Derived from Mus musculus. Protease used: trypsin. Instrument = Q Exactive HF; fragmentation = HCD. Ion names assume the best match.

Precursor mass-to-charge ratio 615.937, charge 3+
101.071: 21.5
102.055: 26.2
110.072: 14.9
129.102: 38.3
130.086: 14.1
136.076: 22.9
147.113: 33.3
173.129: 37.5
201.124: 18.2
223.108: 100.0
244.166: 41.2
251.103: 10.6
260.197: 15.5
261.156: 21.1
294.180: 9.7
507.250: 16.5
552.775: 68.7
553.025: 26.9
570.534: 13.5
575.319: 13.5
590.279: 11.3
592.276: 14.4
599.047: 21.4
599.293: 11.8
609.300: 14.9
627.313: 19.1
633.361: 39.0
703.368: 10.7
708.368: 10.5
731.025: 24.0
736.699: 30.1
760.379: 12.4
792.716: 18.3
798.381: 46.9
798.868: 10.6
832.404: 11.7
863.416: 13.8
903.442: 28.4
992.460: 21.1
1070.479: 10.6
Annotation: y1 147.113 | y2 260.197 | y5 592.276 | y9 1070.479 | b2 251.103 | y1-H2O 129.102 | y1-NH3 130.086 | a2 223.108 | imm E 102.055 | imm H 110.072 | imm Y 136.076
Top hit: SYDATTHFETTCNDIK
Certainty: probable, 90%
Next best: none found
Explained intensity: 32% | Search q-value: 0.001 | Protein's organism: Mus musculus | Order not shown by the fragments: S1-Y2, D3-H7, F8-T11, C12-D14